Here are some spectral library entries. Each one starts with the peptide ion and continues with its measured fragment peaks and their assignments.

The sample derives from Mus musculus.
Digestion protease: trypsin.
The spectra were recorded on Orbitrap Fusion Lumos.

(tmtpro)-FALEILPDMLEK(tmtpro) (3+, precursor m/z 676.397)
102.056	77	immonium E
120.082	112	immonium F
136.076	94	?
175.121	40	?
185.093	73	int PD-CO
207.115	41	?
213.088	284	int PD
229.178	31	?
230.170	64	?
231.636	30	?
243.131	32	?
267.137	73	?
269.115	36	?
305.216	88	intact tag
344.129	140	int PDM
382.164	41	?
424.291	35	a1
451.321	304	y1
452.284	145	b1
523.320	249	b2
562.363	40	?
580.364	297	y2
608.409	33	a3
628.864	34	?
636.406	252	b3
693.452	135	y3
737.456	88	a4
765.450	999	b4
824.492	70	y4
878.529	308	b5
939.521	70	y5
991.622	93	b6
1036.581	111	y6
1196.642	61	?
1197.616	64	?
Confidence in the match: very high, 99%